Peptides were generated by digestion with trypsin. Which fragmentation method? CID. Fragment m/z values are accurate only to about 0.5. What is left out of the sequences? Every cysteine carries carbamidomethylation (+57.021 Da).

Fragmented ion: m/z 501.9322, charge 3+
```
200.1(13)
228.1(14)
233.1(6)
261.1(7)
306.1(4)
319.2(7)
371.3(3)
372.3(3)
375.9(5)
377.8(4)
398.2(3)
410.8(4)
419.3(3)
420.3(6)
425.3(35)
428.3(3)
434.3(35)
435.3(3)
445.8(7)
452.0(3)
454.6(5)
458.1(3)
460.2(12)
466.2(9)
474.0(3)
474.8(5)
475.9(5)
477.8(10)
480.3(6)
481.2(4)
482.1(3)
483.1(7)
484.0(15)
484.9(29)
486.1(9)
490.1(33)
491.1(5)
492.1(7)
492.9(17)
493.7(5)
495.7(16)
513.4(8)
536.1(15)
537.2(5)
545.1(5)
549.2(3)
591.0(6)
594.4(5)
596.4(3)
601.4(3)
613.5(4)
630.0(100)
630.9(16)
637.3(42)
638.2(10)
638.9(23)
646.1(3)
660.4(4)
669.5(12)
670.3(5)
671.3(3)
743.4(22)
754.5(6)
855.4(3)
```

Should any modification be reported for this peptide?
No, there is none to report.

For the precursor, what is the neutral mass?
1502.775 Da = 3 × (m/z − 1.00728).

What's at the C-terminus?
Arginine, written R.

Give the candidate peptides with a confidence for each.
NIAVVVGTITDDMR [0.99]

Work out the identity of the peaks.
y2 (306.1), y4 (536.1), y5 (637.3), y12^2 (638.9), b2 (228.1), b4 (398.2), b6 (596.4), b8 (754.5), b9^2 (434.3), b10^2 (484.9), y12-H2O^2 (630.0), b5-NH3 (480.3), b9-H2O^2 (425.3), a2 (200.1), y4+i (537.2), y5+i (638.2)

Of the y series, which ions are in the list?
y2, y4, y5 and y12.